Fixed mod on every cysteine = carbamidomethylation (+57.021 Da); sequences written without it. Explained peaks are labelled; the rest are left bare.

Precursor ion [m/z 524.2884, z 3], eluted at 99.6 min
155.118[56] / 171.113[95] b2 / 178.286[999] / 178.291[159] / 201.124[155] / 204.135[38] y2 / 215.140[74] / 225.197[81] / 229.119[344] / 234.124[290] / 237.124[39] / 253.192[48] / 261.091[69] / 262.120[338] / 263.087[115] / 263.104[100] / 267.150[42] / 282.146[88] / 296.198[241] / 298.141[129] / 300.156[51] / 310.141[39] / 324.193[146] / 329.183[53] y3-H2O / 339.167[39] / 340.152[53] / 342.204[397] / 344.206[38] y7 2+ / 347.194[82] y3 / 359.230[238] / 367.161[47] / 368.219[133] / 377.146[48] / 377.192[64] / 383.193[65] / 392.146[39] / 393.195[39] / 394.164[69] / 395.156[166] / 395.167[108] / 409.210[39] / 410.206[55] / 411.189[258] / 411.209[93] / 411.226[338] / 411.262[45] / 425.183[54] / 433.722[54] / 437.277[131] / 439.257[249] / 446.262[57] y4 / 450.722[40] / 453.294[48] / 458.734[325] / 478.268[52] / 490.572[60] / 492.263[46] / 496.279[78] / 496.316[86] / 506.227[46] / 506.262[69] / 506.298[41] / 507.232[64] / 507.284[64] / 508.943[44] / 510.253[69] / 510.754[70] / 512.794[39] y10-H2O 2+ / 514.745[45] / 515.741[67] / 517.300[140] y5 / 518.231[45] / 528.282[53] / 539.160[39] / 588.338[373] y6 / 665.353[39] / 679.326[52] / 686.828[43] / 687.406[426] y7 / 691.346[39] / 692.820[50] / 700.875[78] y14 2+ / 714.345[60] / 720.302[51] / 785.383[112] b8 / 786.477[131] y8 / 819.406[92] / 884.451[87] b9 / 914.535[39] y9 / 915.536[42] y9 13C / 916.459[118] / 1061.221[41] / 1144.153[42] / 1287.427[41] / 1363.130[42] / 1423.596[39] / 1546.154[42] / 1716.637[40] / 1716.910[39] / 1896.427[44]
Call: GLTDAAQQVVAAVE[Methyl]GK [0.90]
PTMs: methylation on E14; Calculated monoisotopic mass: 1569.8362 Da; Matched intensity: 17%; Cleavages seen: 9 of 15; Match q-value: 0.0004; Source protein: Succinate--CoA ligase [ADP-forming] subunit beta (sucC, P0A838); Residues: 373-388; Species: Escherichia coli; Observed mass: 1569.843 Da; Stretches of unproven order: G1-L2, T3-Q7, G15-K16

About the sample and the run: Source organism: Escherichia coli. Digestion of the proteins employed trypsin. Acquired on Orbitrap Fusion Lumos with HCD.